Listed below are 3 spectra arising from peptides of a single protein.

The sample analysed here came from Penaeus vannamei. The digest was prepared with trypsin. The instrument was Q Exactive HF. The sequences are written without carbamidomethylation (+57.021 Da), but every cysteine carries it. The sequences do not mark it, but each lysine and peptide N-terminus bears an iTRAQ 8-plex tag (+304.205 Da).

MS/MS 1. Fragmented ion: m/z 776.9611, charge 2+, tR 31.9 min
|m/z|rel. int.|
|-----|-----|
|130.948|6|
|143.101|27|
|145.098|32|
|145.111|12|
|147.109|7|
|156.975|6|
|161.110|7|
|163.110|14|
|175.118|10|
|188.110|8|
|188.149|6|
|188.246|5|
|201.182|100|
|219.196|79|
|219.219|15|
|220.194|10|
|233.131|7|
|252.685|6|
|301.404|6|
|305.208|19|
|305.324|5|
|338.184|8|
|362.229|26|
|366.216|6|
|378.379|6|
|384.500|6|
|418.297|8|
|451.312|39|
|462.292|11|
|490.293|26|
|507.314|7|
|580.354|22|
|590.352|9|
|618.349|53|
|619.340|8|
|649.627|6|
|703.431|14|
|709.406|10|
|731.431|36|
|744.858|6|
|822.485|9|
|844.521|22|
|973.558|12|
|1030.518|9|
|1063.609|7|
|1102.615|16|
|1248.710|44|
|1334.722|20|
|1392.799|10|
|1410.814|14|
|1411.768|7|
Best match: GQQLLEEK
Posterior probability: 99%
Lower-ranked matches: -
Peak identities: 451.312 y1; 580.354 y2; 709.406 y3; 822.485 y4; 1063.609 y6; 362.229 b1; 490.293 b2; 618.349 b3; 731.431 b4; 844.521 b5; 973.558 b6; 1102.615 b7; 462.292 a2; 590.352 a3

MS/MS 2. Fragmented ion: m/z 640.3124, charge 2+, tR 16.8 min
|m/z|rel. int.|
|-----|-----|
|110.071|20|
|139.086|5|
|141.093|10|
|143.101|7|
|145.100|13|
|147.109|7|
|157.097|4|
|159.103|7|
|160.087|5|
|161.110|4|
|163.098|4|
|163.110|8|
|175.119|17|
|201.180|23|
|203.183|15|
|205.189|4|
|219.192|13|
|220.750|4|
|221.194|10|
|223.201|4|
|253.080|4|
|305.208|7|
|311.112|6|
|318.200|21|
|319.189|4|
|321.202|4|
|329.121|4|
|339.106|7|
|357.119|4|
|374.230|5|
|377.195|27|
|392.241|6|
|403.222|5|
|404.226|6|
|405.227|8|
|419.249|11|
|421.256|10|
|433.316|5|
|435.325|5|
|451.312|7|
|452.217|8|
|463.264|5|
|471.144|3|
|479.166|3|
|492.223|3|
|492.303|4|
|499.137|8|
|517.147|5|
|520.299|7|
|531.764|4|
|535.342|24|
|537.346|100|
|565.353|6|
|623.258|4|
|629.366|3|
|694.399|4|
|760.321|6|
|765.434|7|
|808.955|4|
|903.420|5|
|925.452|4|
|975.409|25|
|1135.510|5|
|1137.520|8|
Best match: SQHMDAMR
Posterior probability: 99%
Lower-ranked matches: -
Peak identities: 175.119 y1; 377.195 y3; 492.223 y4; 623.258 y5; 760.321 y6; 392.241 b1; 520.299 b2; 903.420 b5; 452.217 b5 2+; 492.303 a2; 629.366 a3; 110.071 immonium H

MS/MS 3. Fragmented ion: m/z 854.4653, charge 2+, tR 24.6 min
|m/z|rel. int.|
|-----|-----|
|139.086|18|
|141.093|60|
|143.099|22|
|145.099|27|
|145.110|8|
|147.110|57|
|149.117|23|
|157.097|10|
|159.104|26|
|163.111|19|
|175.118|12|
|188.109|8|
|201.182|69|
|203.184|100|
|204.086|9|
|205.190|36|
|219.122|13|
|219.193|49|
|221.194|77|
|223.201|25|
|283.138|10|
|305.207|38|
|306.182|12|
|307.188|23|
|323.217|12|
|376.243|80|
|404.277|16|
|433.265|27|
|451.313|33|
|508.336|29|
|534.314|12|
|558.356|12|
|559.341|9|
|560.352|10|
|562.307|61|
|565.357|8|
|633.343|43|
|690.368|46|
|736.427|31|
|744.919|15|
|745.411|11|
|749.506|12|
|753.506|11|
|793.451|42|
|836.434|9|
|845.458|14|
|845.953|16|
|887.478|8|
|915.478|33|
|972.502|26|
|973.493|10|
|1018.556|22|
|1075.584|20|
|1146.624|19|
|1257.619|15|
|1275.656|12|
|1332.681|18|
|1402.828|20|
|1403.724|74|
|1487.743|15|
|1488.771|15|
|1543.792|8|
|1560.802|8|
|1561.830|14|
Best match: AGEAGPQGPMGK
Posterior probability: 99%
Lower-ranked matches: -
Peak identities: 451.313 y1; 508.336 y2; 736.427 y4; 793.451 y5; 1018.556 y7; 1075.584 y8; 1146.624 y9; 1275.656 y10; 1332.681 y11; 376.243 b1; 433.265 b2; 562.307 b3; 633.343 b4; 690.368 b5; 915.478 b7; 972.502 b8; 1257.619 b11; 534.314 a3; 887.478 a7; 845.458 parent-H2O 2+; 845.953 parent-NH3 2+; 283.138 int(GPQ)

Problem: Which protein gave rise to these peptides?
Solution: Collagen alpha-1(V) chain (C7M84_020993, A0A423SAL8).

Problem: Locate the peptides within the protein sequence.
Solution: GQQLLEEK (197-204), SQHMDAMR (349-356), AGEAGPQGPMGK (893-904).

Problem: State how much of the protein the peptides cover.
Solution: Together they cover 28 out of 1100 residues (3%).